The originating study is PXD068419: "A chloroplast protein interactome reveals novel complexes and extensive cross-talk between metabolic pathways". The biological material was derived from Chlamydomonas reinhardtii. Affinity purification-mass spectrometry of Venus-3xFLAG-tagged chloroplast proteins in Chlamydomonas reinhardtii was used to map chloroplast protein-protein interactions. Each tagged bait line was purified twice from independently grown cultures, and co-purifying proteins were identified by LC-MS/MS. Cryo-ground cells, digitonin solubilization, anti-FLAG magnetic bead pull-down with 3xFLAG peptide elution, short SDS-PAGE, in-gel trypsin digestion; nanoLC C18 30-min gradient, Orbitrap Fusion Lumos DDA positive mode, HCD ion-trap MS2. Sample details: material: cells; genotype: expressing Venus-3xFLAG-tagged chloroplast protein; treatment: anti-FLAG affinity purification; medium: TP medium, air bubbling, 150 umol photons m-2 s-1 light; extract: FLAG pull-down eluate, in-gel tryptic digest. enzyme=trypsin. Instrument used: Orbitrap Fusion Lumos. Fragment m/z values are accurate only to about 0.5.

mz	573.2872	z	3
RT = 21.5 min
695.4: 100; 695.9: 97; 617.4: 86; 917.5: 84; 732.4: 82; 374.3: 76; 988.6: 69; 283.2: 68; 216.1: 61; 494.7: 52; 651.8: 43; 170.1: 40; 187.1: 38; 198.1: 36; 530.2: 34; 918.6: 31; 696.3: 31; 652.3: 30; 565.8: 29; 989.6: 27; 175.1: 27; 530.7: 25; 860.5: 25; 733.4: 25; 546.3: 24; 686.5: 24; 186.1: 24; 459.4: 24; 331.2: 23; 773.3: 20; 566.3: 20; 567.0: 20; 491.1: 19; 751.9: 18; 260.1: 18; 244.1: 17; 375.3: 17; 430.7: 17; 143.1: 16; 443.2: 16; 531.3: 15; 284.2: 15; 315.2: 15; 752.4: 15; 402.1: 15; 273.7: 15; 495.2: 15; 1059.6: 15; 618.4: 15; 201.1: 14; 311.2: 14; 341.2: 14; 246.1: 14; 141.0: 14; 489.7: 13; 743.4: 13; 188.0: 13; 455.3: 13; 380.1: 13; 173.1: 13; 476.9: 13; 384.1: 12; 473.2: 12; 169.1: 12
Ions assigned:
175.1	y1 +R
246.1	y2 +A
374.3	y3 +K
546.3	y5 +GD
273.7	y5++
617.4	y6 +A
732.4	y7 +D
860.5	y8 +K
430.7	y8++
917.5	y9 +G
459.4	y9++
988.6	y10 +A
494.7	y10++
1059.6	y11 +A
530.2	y11++
565.8	y12++ +A
651.8	y14++ +GD
695.4	y15++ +S
751.9	y16++ +L
216.1	b3 +GGT
473.2	b6 +LSG
198.1	b3-H2O
311.2	b4-H2O
455.3	b6-H2O
375.3	y3 13C
618.4	y6 13C
733.4	y7 13C
918.6	y9 13C
989.6	y10 13C
Peptide matches:
* GGTLSGDAAAGKDAGDKAR (99%)
Monoisotopic mass: 1716.8391 Da
Share of listed intensity explained: 58%
Bond coverage: 15 of 18
Stretches of unproven order: G1-T3, G15-D16